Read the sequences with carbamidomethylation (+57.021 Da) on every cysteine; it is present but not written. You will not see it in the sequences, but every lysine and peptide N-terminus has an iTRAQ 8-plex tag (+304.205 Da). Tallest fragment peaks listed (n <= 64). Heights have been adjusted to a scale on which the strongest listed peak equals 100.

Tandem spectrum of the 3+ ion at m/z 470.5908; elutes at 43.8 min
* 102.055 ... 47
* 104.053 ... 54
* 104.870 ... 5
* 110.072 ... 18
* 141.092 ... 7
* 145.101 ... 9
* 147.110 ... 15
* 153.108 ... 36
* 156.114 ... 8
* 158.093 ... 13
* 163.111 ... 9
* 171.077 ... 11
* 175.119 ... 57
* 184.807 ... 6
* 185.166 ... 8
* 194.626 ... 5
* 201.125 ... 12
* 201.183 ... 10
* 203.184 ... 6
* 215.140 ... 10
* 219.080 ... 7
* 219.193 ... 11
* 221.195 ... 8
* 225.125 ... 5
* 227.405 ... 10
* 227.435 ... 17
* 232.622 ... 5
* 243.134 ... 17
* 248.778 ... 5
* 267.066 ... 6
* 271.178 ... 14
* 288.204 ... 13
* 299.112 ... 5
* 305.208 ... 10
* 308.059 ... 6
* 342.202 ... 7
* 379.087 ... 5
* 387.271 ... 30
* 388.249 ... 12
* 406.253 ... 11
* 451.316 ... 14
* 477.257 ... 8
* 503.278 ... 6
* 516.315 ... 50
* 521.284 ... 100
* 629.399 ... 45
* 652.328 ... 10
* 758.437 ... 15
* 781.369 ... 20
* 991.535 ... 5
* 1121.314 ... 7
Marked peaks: 175.119: y1 +R; 288.204: y2 +L; 387.271: y3 +V; 516.315: y4 +E; 629.399: y5 +L; 758.437: y6 +E; 406.253: b1 +T; 521.284: b2 +D; 652.328: b3 +M; 781.369: b4 +E; 158.093: y1-NH3; 271.178: y2-NH3; 503.278: b2-H2O; 215.140: int(EL-CO); 225.125: int(EL-H2O); 243.134: int(EL); 342.202: int(LEV); 102.055: imm(E); 104.053: imm(M)
Interpretation: TDMELEVLR, probability 99%
Modified residues: only the fixed ones | Mass error: -2.3 ppm | Intensity explained: 63% | Observed mass: 1408.751 Da | Stretches of unproven order: none

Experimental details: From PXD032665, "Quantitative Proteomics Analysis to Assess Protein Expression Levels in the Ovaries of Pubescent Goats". The sample derives from Capra hircus. Proteins were cut into peptides with trypsin. MS used: Q Exactive HF.